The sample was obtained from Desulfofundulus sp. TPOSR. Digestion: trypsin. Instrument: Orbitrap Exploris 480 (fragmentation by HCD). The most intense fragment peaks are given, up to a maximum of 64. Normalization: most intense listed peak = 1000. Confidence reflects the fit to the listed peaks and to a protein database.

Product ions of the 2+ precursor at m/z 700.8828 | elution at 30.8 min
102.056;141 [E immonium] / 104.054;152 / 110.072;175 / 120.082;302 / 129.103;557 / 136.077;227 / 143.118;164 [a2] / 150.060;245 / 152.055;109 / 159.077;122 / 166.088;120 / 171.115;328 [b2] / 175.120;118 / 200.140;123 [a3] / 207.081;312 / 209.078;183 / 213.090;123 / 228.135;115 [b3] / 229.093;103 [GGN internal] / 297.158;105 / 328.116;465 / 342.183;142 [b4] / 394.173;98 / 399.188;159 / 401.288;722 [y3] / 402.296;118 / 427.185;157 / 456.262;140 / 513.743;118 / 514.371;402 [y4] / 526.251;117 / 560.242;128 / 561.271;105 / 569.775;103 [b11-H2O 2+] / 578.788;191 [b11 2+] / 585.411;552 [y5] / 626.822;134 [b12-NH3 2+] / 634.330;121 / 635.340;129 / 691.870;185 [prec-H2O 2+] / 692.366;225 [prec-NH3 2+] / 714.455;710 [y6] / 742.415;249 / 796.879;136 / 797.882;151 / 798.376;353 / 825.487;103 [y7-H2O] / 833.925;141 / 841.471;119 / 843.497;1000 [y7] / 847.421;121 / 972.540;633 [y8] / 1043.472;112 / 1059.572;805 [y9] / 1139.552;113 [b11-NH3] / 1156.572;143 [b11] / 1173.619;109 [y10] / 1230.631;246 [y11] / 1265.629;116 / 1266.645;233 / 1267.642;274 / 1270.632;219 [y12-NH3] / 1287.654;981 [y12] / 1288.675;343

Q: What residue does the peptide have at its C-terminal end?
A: Leucine or isoleucine, written L/I.

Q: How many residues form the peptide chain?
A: Peptide length = 13 residues.

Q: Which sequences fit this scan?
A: IGGNSEEEAIRIL
Confidence in the match: fairly confident

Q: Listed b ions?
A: b2, b3, b4 and b11.

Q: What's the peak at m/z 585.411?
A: Peak m/z 585.411 -> y5: the last 5 residues (AIRIL), charge 1+.

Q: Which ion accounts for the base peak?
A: The ion at m/z 843.497 is y7, corresponding to the last 7 residues (EEAIRIL), charge 1+.